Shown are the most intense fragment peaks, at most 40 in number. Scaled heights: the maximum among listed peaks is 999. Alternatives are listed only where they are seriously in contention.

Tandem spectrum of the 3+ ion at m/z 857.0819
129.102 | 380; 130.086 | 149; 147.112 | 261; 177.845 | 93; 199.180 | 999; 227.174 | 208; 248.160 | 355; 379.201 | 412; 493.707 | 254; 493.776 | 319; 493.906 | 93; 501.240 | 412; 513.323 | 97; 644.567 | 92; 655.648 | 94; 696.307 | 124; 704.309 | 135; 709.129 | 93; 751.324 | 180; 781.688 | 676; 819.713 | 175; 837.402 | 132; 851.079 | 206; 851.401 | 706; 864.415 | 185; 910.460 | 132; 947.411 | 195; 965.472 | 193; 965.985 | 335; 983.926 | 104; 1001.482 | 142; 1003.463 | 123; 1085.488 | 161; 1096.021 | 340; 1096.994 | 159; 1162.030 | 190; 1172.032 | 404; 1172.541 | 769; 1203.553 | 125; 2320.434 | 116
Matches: {"IISSFKNKEDQYDHLDAADMTK": "fairly confident"}
PTMs: none; Elemental formula: C111H173N29O39S; Calculated monoisotopic mass: 2568.2166 Da; Precursor mass error: +2.8 ppm; Intensity explained: 70%; Protein: Heat shock 70 kDa protein 4 (HSPA4, P34932); Protein positions: 712-733; Neutral mass: 2568.224 Da
Marked peaks: 199.180 [a2], 1172.541 [y20++ isotope], 851.401 [parent-NH3+++], 781.688 [y20+++], 379.201 [y3], 501.240 [y9++], 1172.032 [y20++], 129.102 [y1-H2O], 248.160 [y2], 1096.021 [b19++], 147.112 [y1], 227.174 [b2], 851.079 [parent-H2O+++], 947.411 [y16++], 864.415 [y8], 751.324 [y7], 130.086 [y1-NH3], 1001.482 [y9], 704.309 [y12++], 1203.553 [b21-NH3++]

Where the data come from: Sample: Homo sapiens. Experimental condition: clinical group: acute myeloid leukemia; method: Q Exactive LC-MS/MS. Proteins were subjected to digestion with trypsin. Fragmentation = HCD.